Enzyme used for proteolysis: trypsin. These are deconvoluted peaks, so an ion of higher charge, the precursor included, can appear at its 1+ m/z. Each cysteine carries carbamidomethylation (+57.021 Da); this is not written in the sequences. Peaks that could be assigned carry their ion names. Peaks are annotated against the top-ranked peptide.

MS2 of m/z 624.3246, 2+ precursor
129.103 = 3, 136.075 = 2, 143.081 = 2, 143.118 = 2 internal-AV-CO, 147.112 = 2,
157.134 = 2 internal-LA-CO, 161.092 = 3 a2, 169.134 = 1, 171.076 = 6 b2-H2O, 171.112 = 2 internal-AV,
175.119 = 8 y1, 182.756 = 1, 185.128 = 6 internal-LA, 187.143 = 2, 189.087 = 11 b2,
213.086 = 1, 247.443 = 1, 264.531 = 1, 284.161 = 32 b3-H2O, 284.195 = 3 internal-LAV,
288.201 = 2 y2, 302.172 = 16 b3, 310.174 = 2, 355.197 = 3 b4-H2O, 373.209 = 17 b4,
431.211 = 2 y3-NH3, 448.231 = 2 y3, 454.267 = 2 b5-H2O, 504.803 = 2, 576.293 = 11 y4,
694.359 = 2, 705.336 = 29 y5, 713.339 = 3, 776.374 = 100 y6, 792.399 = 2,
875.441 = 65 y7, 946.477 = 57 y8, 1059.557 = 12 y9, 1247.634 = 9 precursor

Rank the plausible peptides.
STLAVAEQCLR (confidence 99%)

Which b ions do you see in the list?
b2, b3 and b4.